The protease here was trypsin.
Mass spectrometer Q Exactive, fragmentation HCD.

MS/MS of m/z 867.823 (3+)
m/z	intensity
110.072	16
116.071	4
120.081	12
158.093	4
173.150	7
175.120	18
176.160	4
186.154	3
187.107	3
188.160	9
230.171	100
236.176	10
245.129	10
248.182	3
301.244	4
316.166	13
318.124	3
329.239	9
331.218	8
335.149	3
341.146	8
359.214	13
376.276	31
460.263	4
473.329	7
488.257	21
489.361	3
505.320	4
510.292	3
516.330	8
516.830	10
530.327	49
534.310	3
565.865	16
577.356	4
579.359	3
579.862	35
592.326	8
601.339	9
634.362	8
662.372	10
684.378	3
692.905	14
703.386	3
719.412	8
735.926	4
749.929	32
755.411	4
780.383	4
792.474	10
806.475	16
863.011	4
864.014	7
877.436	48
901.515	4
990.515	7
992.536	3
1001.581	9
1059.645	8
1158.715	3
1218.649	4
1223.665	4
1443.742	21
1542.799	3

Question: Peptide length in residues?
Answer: A total of 18 residues.

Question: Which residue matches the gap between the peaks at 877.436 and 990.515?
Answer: Here the gap is 113.079, a match for leucine or isoleucine (L/I) with its residue mass of 113.084.

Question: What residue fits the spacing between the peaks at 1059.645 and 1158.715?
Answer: The spacing of 99.070 matches valine (V), whose residue mass is 99.068.

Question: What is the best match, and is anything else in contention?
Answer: (tmt)-EEITK(tmt)VPENLLPFAVQC(cam)R
Certainty: high

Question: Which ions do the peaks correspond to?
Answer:
175.120  y1
335.149  y2
780.383  y6
877.436  y7
990.515  y8
1443.742  y12
1542.799  y13
359.214  b1
488.257  b2
601.339  b3
1059.645  b5
530.327  b5++
1158.715  b6
579.862  b6++
692.905  b8++
749.929  b9++
806.475  b10++
863.011  b11++
158.093  y1-NH3
318.124  y2-NH3
684.378  b4-H2O
331.218  a1
460.263  a2
245.129  int PF
316.166  int PFA
341.146  int PEN
120.081  imm F
230.171  cleaved tag

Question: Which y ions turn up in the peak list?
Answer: y1, y2, y6, y7, y8, y12 and y13.

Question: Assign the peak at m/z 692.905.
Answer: The peak at m/z 692.905 is assigned to b8++, which represents the first 8 residues (EEITKVPE), charge 2+.